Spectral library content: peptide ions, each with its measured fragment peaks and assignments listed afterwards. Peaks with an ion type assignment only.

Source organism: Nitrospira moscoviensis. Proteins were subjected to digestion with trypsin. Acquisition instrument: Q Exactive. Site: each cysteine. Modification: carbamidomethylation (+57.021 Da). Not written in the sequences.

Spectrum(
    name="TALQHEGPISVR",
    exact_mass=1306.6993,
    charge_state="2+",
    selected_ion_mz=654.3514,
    peaks={101.071: (30, "Q immonium"), 110.071: (53, "H immonium"), 112.086: (12, "R-NH3 immonium"), 145.096: (32, "a2"), 155.081: (6, "b2-H2O"), 158.091: (5, "y1-NH3"), 173.091: (69, "b2"), 173.127: (9, "internal IS-CO"), 175.118: (46, "y1"), 201.124: (8, "internal IS"), 242.149: (19, "internal LQ"), 249.097: (14, "internal HE-H2O"), 267.107: (11, "internal HE"), 268.164: (8, "b3-H2O"), 274.186: (16, "y2"), 286.175: (28, "b3"), 361.218: (16, "y3"), 379.205: (6, "internal LQH"), 447.741: (53, "y8++"), 502.764: (21, "y9-H2O++"), 503.260: (23, "y9-NH3++"), 534.262: (5, "b5-NH3"), 551.288: (19, "b5"), 568.312: (8, "y10++"), 571.351: (14, "y5"), 603.831: (10, "y11++"), 628.374: (100, "y6"), 680.331: (14, "b6"), 757.415: (74, "y7"), 894.475: (71, "y8"), 1005.501: (6, "y9-NH3"), 1022.531: (23, "y9")}
)
Estimated confidence: firm, 99%

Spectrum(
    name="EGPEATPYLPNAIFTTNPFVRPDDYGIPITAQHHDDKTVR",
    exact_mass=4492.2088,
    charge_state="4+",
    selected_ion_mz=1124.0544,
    peaks={355.159: (22, "internal GPEA"), 362.169: (31, "internal TPY"), 374.205: (52, "internal PYL"), 395.154: (60, "b4-H2O"), 396.223: (42, "internal LPNA"), 399.185: (15, "internal PEAT"), 413.164: (13, "b4"), 456.207: (13, "a5"), 466.191: (32, "b5-H2O"), 475.253: (17, "internal TPYL"), 484.201: (22, "b5"), 503.326: (78, "y4"), 504.253: (17, "y8++"), 567.237: (100, "b6-H2O"), 585.244: (36, "b6"), 618.355: (55, "y5"), 654.322: (18, "y11++"), 656.336: (19, "internal PYLPNA"), 733.378: (19, "y6"), 759.390: (95, "y13++"), 870.437: (41, "y7"), 925.971: (25, "y16++"), 940.436: (18, "b9-H2O"), 958.444: (13, "b9"), 1007.494: (29, "y8"), 1047.514: (15, "y27+++"), 1135.559: (12, "y9"), 1167.579: (10, "y20++"), 1179.256: (76, "y31+++"), 1206.592: (12, "y10"), 1216.951: (13, "y32+++"), 1290.614: (11, "y11-NH3"), 1303.655: (19, "y34+++"), 1307.635: (17, "y11"), 1339.174: (27, "y23++"), 1396.194: (11, "y24++"), 1446.714: (17, "y25++"), 1497.236: (24, "y26++"), 1497.736: (49, "y26++ isotope"), 1517.771: (64, "y13"), 1562.260: (16, "y27-NH3++"), 1570.772: (74, "y27++"), 1627.311: (19, "y28++"), 1627.807: (42, "y28++ isotope"), 1662.826: (10, "y29++"), 1759.361: (12, "y31-H2O++"), 1759.864: (29, "y31-NH3++"), 1768.368: (86, "y31++"), 1850.938: (28, "y16"), 1965.976: (16, "y17")}
)
Estimated confidence: firm, 99%

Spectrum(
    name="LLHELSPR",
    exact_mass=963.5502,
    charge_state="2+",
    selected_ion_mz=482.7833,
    peaks={70.066: (26, "P immonium"), 86.097: (76, "L/I immonium"), 110.071: (86, "H immonium"), 175.119: (21, "y1"), 199.180: (19, "a2"), 251.150: (11, "internal LH"), 255.143: (12, "y2-NH3"), 267.107: (22, "internal HE"), 369.697: (100, "y6++"), 472.285: (44, "y4"), 601.328: (63, "y5"), 738.380: (20, "y6")}
)
Estimated confidence: good, 90%